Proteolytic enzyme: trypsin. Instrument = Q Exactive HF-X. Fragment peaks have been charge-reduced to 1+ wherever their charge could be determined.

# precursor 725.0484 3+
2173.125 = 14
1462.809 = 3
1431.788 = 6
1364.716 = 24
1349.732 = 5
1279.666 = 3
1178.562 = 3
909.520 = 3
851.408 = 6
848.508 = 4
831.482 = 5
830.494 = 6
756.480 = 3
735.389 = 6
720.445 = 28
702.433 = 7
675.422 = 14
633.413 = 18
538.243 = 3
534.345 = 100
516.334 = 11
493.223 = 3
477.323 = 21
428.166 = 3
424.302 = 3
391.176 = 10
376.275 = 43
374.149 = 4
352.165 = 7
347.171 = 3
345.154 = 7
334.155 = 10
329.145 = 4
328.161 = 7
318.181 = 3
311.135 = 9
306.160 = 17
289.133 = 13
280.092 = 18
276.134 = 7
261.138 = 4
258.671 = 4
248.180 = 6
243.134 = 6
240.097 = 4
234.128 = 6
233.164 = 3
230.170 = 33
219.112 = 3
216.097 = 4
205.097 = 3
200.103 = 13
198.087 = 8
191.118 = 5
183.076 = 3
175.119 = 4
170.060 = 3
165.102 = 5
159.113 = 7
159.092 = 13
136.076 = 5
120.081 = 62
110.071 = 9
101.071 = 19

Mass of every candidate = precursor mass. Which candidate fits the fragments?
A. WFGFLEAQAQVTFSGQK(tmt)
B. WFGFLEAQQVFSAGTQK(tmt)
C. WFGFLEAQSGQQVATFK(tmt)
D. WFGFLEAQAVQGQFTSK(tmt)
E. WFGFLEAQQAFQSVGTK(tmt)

Best fit: E

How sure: almost certain
Fragment ions: y3 534.35; imm F 120.08; y1 376.28; whole tag 230.17; y5 720.45; y2 477.32; imm Q 101.07; y4 633.41; a2 306.16; prec 2173.13; internal-AQ 200.10; imm W 159.09; y3-18 516.33; b3 391.18; b2 334.16; internal-EAQ-18 311.14; internal-QS-18 198.09; internal-AQQ 328.16; internal-FQ 276.13; internal-FGF 352.17; y5-18 702.43; y6-18 830.49; b7 851.41; internal-LE 243.13; y6-17 831.48; internal-AF-28 191.12; y3-18^2+ 258.67; y6 848.51; internal-QS 216.10; internal-EAQ 329.15; internal-AF 219.11; internal-GFL 318.18; b4 538.24; b10 1178.56; internal-QAF 347.17; internal-FG 205.10